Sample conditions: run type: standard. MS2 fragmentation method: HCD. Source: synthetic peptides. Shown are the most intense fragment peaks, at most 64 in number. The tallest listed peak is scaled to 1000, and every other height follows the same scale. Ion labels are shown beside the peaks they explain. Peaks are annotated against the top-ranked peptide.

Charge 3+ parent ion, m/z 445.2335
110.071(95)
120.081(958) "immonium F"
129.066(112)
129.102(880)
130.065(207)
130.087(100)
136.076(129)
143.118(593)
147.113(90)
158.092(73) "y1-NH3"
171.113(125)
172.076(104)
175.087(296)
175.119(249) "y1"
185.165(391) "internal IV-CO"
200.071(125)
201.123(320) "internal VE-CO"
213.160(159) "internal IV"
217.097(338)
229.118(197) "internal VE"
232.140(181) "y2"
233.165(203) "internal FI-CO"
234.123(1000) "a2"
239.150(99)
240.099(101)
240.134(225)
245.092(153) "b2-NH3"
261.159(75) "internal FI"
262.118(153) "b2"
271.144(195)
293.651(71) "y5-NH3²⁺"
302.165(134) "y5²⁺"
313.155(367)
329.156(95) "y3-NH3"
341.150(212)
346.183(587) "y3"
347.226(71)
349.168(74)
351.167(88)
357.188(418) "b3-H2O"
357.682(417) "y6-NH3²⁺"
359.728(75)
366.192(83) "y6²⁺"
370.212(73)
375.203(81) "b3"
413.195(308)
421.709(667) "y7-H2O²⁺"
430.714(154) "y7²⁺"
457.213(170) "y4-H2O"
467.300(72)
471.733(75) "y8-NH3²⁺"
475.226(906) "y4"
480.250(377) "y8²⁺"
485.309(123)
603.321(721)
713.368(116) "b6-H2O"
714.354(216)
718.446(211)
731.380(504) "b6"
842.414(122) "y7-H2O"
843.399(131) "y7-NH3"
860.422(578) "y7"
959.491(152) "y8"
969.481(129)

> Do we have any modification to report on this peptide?
No modifications to list.

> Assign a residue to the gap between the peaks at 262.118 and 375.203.
Here the gap is 113.085, a match for leucine or isoleucine (L/I) with its residue mass of 113.084.

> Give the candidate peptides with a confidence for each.
NFIVEQKENGR
Estimated probability: 0.99
Runners-up: n/a

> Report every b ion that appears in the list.
b2, b3 and b6.

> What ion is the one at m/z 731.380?
The peak at m/z 731.380 comes from b6, that is, the first 6 residues (NFIVEQ), charge 1+.

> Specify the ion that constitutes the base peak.
The signal at m/z 234.123 corresponds to a2, namely the first 2 residues (NF), charge 1+, minus CO.